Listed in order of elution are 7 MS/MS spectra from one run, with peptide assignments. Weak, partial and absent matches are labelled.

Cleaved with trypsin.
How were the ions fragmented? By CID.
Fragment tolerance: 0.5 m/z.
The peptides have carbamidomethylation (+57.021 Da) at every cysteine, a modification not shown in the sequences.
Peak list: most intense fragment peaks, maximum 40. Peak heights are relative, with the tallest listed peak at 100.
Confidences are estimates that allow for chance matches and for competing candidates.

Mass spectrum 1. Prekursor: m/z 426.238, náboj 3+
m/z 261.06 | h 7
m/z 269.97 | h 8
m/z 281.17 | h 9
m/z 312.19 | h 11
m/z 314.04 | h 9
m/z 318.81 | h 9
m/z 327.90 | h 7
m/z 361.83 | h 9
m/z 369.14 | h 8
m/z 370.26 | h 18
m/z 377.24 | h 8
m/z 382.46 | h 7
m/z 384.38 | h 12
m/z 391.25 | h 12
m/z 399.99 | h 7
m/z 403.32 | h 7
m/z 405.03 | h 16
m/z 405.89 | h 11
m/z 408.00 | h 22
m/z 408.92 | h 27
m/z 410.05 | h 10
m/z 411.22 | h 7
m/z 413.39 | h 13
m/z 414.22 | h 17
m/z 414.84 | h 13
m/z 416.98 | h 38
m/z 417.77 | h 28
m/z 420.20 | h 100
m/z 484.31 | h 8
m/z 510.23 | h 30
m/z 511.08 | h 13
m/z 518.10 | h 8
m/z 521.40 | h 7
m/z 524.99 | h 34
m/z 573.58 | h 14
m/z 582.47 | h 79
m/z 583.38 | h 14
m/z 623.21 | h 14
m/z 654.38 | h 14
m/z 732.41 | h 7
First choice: no peptide assigned
Neutral mass: 1275.692 Da

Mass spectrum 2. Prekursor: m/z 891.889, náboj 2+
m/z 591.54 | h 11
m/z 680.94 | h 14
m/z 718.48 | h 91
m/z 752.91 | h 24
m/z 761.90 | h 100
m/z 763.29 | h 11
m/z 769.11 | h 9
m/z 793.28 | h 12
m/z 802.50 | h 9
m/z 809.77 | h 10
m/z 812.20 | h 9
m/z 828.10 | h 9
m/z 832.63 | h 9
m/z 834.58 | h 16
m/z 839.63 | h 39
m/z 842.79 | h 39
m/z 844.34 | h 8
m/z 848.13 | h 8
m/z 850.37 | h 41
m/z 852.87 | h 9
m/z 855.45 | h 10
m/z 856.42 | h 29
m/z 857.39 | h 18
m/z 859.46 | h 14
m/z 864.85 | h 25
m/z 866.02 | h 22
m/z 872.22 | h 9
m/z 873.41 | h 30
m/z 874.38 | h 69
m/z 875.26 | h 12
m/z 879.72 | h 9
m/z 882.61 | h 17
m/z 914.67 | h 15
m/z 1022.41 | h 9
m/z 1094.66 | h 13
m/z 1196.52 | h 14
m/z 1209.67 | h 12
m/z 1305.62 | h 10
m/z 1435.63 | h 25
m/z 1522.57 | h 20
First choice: IFSPEDDCEVIESDK
Reliability: high
Calculated mass: 1781.7666 Da
Matched intensity: 34%
Neutral mass: 1781.763 Da
Order not fixed by the main ion series: I1-F2, P4-E5, D7-V10, E12-K15
Explained peaks:
| m/z | ion |
|---|---|
| 591.54 | y(5) |
| 1094.66 | y(9) |
| 1209.67 | y(10) |
| 1435.63 | y(12) |
| 718.48 | y(12)^2 |
| 1522.57 | y(13) |
| 761.90 | y(13)^2 |
| 1305.62 | b(11) |
| 802.50 | y(7)-NH3 |

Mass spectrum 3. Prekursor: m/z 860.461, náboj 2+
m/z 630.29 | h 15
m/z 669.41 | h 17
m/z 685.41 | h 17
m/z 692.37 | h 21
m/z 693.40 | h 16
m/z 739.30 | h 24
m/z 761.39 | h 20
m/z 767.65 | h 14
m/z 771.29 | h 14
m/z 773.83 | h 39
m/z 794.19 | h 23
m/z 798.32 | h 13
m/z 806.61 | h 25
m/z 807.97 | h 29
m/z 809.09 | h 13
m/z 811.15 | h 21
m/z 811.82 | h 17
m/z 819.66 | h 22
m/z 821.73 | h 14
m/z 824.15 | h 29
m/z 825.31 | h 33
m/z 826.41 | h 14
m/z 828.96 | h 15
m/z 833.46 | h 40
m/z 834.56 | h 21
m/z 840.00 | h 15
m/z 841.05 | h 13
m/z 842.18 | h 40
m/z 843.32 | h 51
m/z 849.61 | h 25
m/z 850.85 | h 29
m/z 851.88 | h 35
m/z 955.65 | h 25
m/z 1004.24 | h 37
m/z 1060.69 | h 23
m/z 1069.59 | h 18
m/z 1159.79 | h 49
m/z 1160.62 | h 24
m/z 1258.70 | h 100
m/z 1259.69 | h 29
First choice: YVAQPSSGEILLLDSK
Reliability: very low
Neutral mass: 1718.907 Da
Explained peaks:
| m/z | ion |
|---|---|
| 1258.70 | y(12) |
| 851.88 | p-H2O^2 |
| 1259.69 | y(12) isotope |

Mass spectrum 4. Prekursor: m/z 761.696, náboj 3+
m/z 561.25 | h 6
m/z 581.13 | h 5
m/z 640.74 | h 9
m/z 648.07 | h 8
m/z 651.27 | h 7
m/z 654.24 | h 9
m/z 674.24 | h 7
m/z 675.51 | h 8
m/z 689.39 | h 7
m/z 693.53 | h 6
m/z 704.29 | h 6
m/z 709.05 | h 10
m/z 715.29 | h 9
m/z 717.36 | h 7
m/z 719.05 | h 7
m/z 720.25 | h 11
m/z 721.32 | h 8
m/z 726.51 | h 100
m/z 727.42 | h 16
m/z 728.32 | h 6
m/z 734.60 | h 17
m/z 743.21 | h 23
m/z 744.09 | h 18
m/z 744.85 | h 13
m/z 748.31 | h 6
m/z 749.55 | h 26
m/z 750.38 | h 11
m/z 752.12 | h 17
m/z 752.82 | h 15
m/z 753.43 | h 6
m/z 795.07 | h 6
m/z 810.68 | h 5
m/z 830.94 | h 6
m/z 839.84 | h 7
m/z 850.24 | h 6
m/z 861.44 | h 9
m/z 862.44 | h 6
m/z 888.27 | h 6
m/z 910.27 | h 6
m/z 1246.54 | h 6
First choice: no peptide assigned
Neutral mass: 2282.066 Da

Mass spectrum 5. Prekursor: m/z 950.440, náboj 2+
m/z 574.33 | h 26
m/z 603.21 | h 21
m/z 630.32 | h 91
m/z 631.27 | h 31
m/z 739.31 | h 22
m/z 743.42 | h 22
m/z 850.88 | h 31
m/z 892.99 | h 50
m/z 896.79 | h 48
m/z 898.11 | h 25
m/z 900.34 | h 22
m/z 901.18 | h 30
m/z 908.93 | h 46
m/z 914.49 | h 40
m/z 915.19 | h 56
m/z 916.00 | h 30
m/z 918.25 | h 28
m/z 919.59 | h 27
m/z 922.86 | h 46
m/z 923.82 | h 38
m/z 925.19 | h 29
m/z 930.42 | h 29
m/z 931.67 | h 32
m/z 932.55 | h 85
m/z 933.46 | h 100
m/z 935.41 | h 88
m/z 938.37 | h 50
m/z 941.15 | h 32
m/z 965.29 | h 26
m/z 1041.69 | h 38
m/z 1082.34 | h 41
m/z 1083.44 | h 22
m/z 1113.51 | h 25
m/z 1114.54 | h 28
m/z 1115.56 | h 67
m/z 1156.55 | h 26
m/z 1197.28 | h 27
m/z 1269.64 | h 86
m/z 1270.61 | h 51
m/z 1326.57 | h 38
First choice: AQFNLEDFPVQYDDAK
Reliability: high
Calculated mass: 1898.8687 Da
Matched intensity: 25%
Neutral mass: 1898.865 Da
Order not fixed by the main ion series: F3-L5, P9-V10, Q11-K16
Explained peaks:
| m/z | ion |
|---|---|
| 739.31 | y(6) |
| 935.41 | y(8) |
| 1082.34 | y(9) |
| 1197.28 | y(10) |
| 1326.57 | y(11) |
| 850.88 | y(14)^2 |
| 915.19 | y(15)^2 |
| 574.33 | b(5) |
| 965.29 | b(8) |
| 941.15 | p-H2O^2 |
| 1083.44 | y(9) isotope |

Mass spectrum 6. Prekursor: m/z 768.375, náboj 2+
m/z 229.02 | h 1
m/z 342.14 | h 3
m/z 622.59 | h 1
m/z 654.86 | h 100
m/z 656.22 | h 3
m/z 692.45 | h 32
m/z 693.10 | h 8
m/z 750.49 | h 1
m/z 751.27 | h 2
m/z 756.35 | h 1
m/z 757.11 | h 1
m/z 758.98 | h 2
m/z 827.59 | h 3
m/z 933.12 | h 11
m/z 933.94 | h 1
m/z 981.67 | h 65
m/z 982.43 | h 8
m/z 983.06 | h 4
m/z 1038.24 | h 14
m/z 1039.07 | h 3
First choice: ILPSSGTEETSDTAK
Reliability: high
Calculated mass: 1534.7362 Da
Matched intensity: 32%
Neutral mass: 1534.735 Da
Order not fixed by the main ion series: I1-S5, E8-K15
Explained peaks:
| m/z | ion |
|---|---|
| 981.67 | y(9) |
| 1038.24 | y(10) |
| 656.22 | b(7) |
| 1039.07 | y(10) isotope |

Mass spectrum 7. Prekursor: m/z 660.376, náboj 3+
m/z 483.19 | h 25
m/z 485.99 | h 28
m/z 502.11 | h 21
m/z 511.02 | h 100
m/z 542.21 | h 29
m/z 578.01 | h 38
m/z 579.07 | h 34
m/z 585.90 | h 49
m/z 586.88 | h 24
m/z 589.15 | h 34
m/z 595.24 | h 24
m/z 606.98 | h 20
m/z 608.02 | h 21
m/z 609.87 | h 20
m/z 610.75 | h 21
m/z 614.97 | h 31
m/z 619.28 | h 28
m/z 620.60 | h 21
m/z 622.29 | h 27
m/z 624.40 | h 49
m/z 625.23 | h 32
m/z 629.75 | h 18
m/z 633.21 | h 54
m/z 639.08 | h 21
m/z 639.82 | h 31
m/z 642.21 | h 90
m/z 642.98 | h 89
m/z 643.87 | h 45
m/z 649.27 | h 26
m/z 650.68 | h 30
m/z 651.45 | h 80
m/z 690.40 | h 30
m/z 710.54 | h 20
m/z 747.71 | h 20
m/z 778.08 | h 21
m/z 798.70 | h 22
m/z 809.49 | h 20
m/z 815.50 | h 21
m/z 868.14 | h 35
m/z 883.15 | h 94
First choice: unidentified
Neutral mass: 1978.106 Da